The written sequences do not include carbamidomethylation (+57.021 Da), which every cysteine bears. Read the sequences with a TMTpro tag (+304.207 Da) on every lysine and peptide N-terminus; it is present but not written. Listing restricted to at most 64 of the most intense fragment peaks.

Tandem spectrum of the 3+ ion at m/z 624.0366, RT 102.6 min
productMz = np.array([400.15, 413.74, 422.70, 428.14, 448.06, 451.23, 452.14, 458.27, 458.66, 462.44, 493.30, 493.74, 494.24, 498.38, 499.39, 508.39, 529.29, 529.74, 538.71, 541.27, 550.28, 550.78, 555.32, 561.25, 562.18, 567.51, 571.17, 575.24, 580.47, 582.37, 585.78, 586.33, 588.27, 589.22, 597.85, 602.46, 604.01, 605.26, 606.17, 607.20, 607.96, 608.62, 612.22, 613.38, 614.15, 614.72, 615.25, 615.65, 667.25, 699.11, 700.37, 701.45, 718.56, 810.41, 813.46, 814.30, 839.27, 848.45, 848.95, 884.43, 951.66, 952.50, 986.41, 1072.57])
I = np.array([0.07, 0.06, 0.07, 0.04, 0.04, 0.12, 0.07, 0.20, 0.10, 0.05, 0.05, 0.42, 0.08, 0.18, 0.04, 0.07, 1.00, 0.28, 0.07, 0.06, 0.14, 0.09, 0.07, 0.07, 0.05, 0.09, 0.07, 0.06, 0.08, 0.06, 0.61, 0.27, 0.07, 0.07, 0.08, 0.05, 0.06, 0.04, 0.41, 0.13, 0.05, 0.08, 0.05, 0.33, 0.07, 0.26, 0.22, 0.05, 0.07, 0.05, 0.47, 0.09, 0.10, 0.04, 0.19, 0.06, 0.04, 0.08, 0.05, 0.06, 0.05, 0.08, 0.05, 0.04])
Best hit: DLPTIAAALSDPLLR
Match confidence: high
Next best: none in contention
Chemical formula: C78[13C]7H145N19[15N]2O25 | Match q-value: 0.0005 | Protein's organism: Streptomyces formicae | Observed mass: 1869.088 Da | Order not fixed by the main ion series: D1-A7, P12-L14
Matched peaks:
493.74 b7++
498.38 y4
499.39 y4 isotope
529.29 b8++
585.78 b9++
602.46 a3
613.38 y5
700.37 y6
701.45 y6 isotope
813.46 y7
814.30 y7 isotope
848.45 b14++
884.43 y8

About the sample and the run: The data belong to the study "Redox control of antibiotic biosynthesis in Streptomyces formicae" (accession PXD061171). The sample was sourced from Streptomyces formicae. Conditions of this sample: material: whole-cell biomass; medium: SFM agar; time: 5 days growth. Digestion enzyme: trypsin. Fragmentation: CID; instrument: Orbitrap Eclipse. Fragment m/z values are accurate only to about 0.5.